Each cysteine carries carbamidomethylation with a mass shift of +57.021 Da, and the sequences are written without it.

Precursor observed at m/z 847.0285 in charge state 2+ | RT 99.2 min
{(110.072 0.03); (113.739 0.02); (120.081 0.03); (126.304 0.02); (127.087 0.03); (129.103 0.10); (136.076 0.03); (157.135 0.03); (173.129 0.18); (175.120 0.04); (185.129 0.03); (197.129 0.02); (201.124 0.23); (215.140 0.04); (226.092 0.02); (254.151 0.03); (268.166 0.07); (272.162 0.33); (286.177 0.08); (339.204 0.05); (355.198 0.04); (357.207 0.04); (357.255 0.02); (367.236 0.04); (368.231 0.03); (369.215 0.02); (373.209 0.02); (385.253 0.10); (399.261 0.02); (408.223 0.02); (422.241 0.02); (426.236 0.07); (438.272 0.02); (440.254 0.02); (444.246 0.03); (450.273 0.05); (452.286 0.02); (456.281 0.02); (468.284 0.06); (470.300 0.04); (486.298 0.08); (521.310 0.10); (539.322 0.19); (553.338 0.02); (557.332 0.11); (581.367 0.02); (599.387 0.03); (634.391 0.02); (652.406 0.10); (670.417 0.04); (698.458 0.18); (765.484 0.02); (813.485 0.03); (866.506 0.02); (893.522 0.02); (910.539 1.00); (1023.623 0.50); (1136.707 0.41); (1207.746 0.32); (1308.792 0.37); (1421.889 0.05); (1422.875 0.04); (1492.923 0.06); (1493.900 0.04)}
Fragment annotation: AL-28 internal 157.135, a2 173.129, y1 175.120, AL internal 185.129, LT-18 internal 197.129, b2 201.124, LT internal 215.140, b3-18 254.151, ALT-18 internal 268.166, b3 272.162, ALT internal 286.177, b4-18 367.236, y3-17 368.231, y3 385.253, LTAI internal 399.261, b5-18 468.284, b5 486.298, b6-18 539.322, b6 557.332, y5 599.387, b7-18 652.406, b7 670.417, y6 698.458, b8-18 765.484, y7 813.485, y8-17 893.522, y8 910.539, y9 1023.623, y10 1136.707, b12 1207.746, b13 1308.792, y13 1421.889, y14 1492.923
Possible sequences: {"TVALTAILPDVITPIR": "90%"}
Modified residues: none
Formula: C78H137N19O22
Monoisotopic mass: 1692.0186 Da
Mass error: +14.1 ppm
Matched intensity: 82%
Cleavages seen: 12 of 15
Measured neutral mass: 1692.042 Da
Stretches of unproven order: T1-V2, L4-T5, P14-I15

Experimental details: Organisms in this study: Anolis carolinensis and Pogona vitticeps. Conditions of this sample: material: back skin. The proteins underwent trypsin digestion. Data were collected with HCD fragmentation on Orbitrap Exploris 480.